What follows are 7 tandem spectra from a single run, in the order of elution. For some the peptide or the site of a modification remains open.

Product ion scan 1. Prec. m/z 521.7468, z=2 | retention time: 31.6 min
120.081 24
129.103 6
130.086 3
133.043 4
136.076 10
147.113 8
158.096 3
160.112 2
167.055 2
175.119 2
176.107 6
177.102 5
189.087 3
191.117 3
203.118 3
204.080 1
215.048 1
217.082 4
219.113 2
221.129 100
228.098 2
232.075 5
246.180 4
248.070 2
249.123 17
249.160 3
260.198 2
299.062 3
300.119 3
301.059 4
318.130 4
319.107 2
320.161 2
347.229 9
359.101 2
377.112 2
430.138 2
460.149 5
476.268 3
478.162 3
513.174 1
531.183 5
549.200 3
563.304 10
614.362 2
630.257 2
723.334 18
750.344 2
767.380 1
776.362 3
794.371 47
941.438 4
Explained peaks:
immonium F	120.081
y1-H2O	129.103
y1-NH3	130.086
immonium C(cam)	133.043
y1	147.113
int(SE-CO)	189.087
int(FA-CO)	191.117
int(AC(cam)-CO)	204.080
int(SE)	217.082
int(FA)	219.113
a2	221.129
int(AC(cam))	232.075
y2	246.180
int(C(cam)S)	248.070
b2	249.123
int(SET-H2O)	300.119
int(SET)	318.130
int(AC(cam)S)	319.107
b3	320.161
y3	347.229
int(C(cam)SE-H2O)	359.101
int(C(cam)SE)	377.112
y4	476.268
int(C(cam)SET)	478.162
y5	563.304
y6	723.334
y7-H2O	776.362
y7	794.371
y8	941.438
Hits:
1. TFAC(cam)SETVK	99%
Backbone bonds with an ion: 8 of 8; From protein: phosphoglycerate mutase (2,3-diphosphoglycerate-independent) (LOC101248497, A0A3Q7H9K1); Observed mass: 1041.479 Da; Order not fixed by the main ion series: none

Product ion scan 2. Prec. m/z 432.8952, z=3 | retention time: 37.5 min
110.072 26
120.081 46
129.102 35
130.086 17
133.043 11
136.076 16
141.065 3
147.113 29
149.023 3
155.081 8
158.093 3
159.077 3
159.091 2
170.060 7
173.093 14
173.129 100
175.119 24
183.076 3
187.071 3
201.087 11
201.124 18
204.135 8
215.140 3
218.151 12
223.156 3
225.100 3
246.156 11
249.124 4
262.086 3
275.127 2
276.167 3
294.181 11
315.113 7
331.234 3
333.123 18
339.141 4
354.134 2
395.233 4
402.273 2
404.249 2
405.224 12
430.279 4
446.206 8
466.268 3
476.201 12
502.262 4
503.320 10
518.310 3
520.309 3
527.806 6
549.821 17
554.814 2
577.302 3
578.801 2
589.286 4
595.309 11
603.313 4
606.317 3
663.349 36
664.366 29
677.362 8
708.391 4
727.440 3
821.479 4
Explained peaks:
immonium H	110.072
immonium F	120.081
y1-H2O	129.102
y1-NH3	130.086
y1	147.113
y2	294.181
b3	339.141
y3	395.233
y4	466.268
b4	476.201
y5-H2O	577.302
b5	589.286
y5	595.309
y6	708.391
y7	821.479
Hits:
1. NSHHIIEATFK	99%
Backbone bonds with an ion: 8 of 10; From protein: Imidazoleglycerol-phosphate dehydratase (A0A3Q7I642); Observed mass: 1295.664 Da; Order not fixed by the main ion series: N1-H3

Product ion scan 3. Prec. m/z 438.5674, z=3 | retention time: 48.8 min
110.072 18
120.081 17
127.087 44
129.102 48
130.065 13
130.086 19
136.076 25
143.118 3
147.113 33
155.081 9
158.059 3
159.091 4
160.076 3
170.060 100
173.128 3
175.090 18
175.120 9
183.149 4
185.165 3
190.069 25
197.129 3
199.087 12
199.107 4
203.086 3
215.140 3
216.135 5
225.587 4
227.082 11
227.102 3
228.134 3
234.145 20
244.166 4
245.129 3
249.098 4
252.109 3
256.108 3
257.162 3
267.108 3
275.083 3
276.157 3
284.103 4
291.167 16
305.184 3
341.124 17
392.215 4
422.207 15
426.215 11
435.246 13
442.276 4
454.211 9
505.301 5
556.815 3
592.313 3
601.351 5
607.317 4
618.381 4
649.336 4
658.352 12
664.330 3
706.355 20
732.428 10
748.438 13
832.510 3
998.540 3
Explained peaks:
immonium H	110.072
y1-H2O	129.102
y1-NH3	130.086
y1	147.113
a2	175.090
b2	203.086
y2-H2O	216.135
y2	234.145
y3	305.184
y4	392.215
y8++	435.246
y5	505.301
y6-NH3	601.351
y6	618.381
y7	732.428
y9	998.540
Hits:
1. AMIEHNLLSASK	99%
Backbone bonds with an ion: 10 of 11; From protein: COP9 signalosome complex subunit 4 (CSN4, A0A3Q7GB17); Observed mass: 1312.680 Da; Order not fixed by the main ion series: A1-M2

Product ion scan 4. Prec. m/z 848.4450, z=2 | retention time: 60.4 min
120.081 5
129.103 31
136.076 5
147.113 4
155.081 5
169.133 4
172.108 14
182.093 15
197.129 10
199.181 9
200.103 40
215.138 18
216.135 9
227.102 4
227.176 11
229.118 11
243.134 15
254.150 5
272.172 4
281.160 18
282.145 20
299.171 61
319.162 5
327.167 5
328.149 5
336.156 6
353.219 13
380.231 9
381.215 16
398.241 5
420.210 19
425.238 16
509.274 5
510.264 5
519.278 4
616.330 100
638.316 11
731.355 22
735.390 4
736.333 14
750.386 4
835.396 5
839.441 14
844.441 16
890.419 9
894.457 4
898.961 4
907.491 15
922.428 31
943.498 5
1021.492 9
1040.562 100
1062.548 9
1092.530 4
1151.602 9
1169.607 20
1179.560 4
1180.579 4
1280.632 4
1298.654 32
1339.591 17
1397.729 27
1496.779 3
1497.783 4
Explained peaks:
y1-H2O	129.103
y1	147.113
int(PV-CO)	169.133
a2	172.108
b2-H2O	182.093
int(PV)	197.129
b2	200.103
int(EP)	227.102
int(VE)	229.118
b3-H2O	281.160
b3-NH3	282.145
b3	299.171
b4-H2O	380.231
b4-NH3	381.215
b4	398.241
y4	420.210
int(PVID)	425.238
b5-H2O	509.274
y5	519.278
y6	616.330
b6-H2O	638.316
y7	731.355
prec-H2O++	839.441
y8	844.441
y10	1040.562
b10-H2O	1062.548
y11-H2O	1151.602
y11	1169.607
y12-H2O	1280.632
y12	1298.654
y13	1397.729
y14	1496.779
y14 13C	1497.783
Hits:
1. QAVVEEPVIDPVSGEK	99%
Backbone bonds with an ion: 11 of 15; From protein: V-type proton ATPase subunit a (LOC101265176, A0A3Q7FE06); Observed mass: 1694.875 Da; Order not fixed by the main ion series: Q1-A2, P7-V8, S13-E15
Probably mixed in: EILGTC(cam)VSVGC(cam)TVDGK (2+), giving b2 243.134, y3 319.162, y7 736.333, y8 835.396, y9 922.428, y13 1339.591

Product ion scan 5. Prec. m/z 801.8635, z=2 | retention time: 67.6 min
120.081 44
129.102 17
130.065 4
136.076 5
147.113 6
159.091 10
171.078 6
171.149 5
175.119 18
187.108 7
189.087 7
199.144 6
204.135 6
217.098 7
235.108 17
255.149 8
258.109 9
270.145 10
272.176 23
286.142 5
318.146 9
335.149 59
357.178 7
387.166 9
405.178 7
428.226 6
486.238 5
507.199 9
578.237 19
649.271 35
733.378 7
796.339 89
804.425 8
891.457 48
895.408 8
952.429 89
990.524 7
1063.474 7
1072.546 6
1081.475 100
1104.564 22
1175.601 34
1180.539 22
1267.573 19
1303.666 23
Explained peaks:
immonium F	120.081
int(ST-H2O)	171.078
y1	175.119
int(SV)	187.108
int(ST)	189.087
b2-H2O	217.098
b2	235.108
int(VEG)	286.142
b3-H2O	318.146
y2	335.149
b4-H2O	405.178
y4	507.199
y5	578.237
y6	649.271
y7	796.339
y8	895.408
y9	952.429
y10	1081.475
y11	1180.539
y12	1267.573
Hits:
1. FSTSVEGVFAAGDC(cam)R	99%
Backbone bonds with an ion: 12 of 14; From protein: glutamate synthase (NADH) (LOC101254281, A0A3Q7FKX4); Observed mass: 1601.712 Da; Order not fixed by the main ion series: F1-S2, G12-D13
Probably mixed in: WLQANVSAEVAASTR (2+), giving b3 428.226, y7 733.378, y8 804.425, y9 891.457, y10 990.524, y11 1104.564, y12 1175.601, y13 1303.666

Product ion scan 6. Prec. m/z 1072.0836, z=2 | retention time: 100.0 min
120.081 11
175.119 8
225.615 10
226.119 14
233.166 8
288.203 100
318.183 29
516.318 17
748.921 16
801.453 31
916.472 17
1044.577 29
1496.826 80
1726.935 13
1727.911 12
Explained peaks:
immonium F	120.081
y1	175.119
a2	233.166
y2	288.203
b3	318.183
y4	516.318
y13++	748.921
y7	801.453
y8	916.472
y9	1044.577
y13	1496.826
y15	1726.935
Hits:
1. FLGVTEPELLKDAVDLDIR	99%
Backbone bonds with an ion: 9 of 18; From protein: Histidine kinase/HSP90-like ATPase domain-containing protein (LOC101254814, A0A3Q7HA43); Observed mass: 2142.153 Da; Order not fixed by the main ion series: F1-G3, T5-E6, P7-L10, A13-D15, L16-D17

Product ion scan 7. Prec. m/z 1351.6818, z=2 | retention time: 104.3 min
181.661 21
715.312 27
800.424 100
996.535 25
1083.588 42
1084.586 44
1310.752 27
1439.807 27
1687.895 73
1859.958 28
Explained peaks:
y7	800.424
y9	996.535
y10	1083.588
y10 13C	1084.586
Hits:
1. MVMPGDNVTATFELISPVPLETGQR	60%
Observed mass: 2701.349 Da

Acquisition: Species: Solanum lycopersicum. Digestion protease: trypsin. MS/MS acquired on Q Exactive.